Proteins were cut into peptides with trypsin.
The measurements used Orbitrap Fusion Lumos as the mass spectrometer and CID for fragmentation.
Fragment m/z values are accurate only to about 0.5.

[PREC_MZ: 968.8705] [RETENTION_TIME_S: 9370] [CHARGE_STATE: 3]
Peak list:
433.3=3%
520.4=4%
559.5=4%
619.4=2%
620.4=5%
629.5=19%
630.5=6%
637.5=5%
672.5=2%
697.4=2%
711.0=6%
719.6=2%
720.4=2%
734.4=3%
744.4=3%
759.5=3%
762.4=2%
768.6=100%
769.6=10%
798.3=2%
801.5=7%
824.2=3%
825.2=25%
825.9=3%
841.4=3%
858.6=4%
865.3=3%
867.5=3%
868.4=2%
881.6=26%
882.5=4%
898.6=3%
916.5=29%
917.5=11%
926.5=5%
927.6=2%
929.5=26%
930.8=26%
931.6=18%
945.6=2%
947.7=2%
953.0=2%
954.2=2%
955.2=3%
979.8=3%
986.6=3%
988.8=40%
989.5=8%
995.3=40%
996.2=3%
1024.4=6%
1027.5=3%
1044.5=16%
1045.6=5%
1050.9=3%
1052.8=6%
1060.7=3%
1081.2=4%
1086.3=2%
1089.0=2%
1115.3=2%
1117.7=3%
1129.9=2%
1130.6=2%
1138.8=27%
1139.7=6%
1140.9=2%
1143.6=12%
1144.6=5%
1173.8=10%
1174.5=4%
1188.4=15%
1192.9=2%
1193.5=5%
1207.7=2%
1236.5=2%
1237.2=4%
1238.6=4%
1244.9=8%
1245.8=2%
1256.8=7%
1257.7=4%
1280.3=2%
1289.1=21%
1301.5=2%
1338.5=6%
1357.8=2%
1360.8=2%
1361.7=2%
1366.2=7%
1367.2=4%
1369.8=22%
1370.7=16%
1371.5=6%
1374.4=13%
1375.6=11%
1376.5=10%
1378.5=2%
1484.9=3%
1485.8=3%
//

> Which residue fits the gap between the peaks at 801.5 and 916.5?
The observed gap, 115.0, agrees with the residue mass of aspartate (D), 115.0.

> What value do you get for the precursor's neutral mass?
Multiplying (m/z − 1.00728) by 3 gives a neutral mass of 2903.590 Da.

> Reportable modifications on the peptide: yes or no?
Yes, list a TMT 6/10/11-plex tag on the N-terminus and a TMT 6/10/11-plex tag on K7.

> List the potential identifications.
(tmt)-VTELEDK(tmt)FDLLVDANDVILER
Estimated probability: 0.99
Close rivals: none in contention

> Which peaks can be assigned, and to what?
- b3, 559.5
- y5, 629.5
- y5 iso1, 630.5
- b4, 672.5
- y6, 744.4
- b9²⁺, 768.6
- b5, 801.5
- b10²⁺, 825.2
- y7, 858.6
- b11²⁺, 881.6
- b6, 916.5
- b6 iso1, 917.5
- y8, 929.5
- b12²⁺, 930.8
- b13²⁺, 988.8
- y15²⁺, 995.3
- y9-NH3, 1027.5
- y9, 1044.5
- y9 iso1, 1045.6
- y16²⁺, 1052.8
- b15²⁺, 1081.2
- b16²⁺, 1138.8
- y10, 1143.6
- y10 iso1, 1144.6
- y18²⁺, 1173.8
- b17²⁺, 1188.4
- b18²⁺, 1244.9
- y20²⁺, 1289.1
- y12, 1369.8
- y12 iso1, 1370.7
- y13, 1484.9

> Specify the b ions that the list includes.
b3, b4, b5, b6, b9, b10, b11, b12, b13, b15, b16, b17 and b18.

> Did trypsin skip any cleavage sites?
1 found, after K7.

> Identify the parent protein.
Exosome complex component 10 (EXOSC10, Q01780), residues 103 to 123.

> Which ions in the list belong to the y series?
y5, y6, y7, y8, y9, y10, y12, y13, y15, y16, y18 and y20.